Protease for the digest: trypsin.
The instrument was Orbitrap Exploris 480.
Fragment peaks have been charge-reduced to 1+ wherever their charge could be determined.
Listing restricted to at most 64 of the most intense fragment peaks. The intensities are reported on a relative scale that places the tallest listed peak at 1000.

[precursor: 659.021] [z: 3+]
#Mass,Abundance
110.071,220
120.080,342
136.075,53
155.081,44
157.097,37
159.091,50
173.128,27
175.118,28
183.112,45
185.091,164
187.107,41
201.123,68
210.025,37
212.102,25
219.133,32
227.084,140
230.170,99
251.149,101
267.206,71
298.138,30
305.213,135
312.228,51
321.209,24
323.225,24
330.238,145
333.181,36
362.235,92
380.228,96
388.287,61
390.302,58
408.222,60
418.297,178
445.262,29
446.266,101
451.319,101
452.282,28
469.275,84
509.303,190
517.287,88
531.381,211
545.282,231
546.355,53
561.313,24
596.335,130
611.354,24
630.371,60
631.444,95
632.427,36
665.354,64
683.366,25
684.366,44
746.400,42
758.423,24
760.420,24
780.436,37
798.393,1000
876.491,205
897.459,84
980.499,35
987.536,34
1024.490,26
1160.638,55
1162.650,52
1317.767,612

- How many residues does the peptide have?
  17 residues.

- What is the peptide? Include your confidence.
  (+304.21)-GFSSDVTTPGGPVHLSL
Est. probability: 99%
Alternatives: nothing close

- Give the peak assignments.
  - y2, 219.133
- y4, 469.275
- y9, 876.491
- b1, 362.235
- b2, 509.303
- b3, 596.335
- b4, 683.366
- b5, 798.393
- b6, 897.459
- y2-H2O, 201.123
- b4-H2O, 665.354
- b7-H2O, 980.499
- internal-PGG, 212.102
- internal-PGGPV, 408.222
- internal-PGGPVH, 545.282
- imm H, 110.071
- imm F, 120.080
- cleaved tag, 305.213

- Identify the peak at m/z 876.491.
  The identity of the m/z 876.491 peak is y9: the last 9 residues (PGGPVHLSL), charge 1+.

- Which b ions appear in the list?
  b1, b2, b3, b4, b5 and b6.